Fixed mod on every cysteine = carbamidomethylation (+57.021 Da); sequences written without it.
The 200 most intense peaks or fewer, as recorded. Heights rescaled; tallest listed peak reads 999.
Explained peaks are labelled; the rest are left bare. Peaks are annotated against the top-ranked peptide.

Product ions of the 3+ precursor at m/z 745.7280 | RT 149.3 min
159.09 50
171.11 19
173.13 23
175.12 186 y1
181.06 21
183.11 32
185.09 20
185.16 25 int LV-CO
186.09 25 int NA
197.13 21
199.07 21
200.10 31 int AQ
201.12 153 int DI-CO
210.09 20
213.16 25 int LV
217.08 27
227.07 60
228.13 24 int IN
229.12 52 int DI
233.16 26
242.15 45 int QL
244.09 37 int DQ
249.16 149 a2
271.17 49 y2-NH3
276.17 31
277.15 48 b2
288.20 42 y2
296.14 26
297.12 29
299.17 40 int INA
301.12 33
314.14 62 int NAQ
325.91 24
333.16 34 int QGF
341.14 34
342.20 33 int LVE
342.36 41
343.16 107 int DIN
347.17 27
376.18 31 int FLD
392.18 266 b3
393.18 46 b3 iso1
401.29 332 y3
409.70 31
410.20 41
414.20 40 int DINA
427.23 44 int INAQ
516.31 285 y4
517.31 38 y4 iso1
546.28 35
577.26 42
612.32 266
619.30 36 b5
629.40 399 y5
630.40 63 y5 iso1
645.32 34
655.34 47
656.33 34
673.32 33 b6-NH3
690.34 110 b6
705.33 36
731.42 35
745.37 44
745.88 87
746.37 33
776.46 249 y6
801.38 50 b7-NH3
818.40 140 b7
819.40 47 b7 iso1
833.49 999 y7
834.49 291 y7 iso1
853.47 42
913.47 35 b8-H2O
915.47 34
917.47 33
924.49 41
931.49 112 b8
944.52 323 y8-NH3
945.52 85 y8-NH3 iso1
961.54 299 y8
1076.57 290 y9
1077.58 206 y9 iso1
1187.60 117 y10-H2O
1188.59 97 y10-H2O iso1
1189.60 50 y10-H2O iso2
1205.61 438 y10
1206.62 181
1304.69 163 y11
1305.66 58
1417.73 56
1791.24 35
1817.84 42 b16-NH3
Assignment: LYDINAQLVEDQGFLDLLR
Reliability: 0.99
Close rivals: none close
Modifications: none
Chemical formula: C101H159N25O32
Calculated mass: 2234.1583 Da
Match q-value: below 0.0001
Source protein: AP complex subunit beta (MEDL_9246, A0A8S3QFL2)
Protein positions: 148-166
Protein's organism: Mytilus edulis
Stretches of unproven order: L1-Y2, I4-N5

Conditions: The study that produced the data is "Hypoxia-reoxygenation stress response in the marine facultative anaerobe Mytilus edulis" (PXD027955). This one is from Mytilus edulis. Conditions of this sample: material: digestive gland mitochondria; extract: phosphoprotein enrichment; treatment: normoxic control. Cleavage enzyme: trypsin. These spectra were measured on Q Exactive.